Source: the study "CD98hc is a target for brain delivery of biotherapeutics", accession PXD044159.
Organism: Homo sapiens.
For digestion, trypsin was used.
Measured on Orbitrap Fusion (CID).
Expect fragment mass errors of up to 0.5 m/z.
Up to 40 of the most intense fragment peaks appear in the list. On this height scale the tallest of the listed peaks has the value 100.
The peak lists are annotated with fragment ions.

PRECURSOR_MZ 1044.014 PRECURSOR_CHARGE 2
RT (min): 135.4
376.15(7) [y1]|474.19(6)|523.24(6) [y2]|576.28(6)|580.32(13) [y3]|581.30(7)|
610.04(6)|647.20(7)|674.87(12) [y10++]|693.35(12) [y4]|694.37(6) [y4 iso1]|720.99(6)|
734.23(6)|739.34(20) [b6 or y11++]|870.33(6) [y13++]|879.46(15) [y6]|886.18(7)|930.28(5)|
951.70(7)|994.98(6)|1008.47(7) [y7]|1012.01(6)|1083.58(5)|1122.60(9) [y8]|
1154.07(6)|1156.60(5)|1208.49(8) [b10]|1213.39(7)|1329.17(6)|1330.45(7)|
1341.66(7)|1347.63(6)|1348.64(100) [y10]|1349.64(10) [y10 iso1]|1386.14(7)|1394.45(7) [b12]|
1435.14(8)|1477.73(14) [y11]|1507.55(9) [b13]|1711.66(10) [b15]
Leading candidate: ALYDFEPENEGELGFK[TMT6plex], confident, 99%
PTMs: a TMT 6/10/11-plex tag on K16
Molecular formula: C93[13C]4H140N19[15N]O31
Bonds covered: 10 of 15
Protein: Endophilin-A1 (SH3GL2, Q99962)
Taxon: Homo sapiens
Residues whose order the peaks leave open: A1-Y3, D4-F5, P7-E8, G11-E12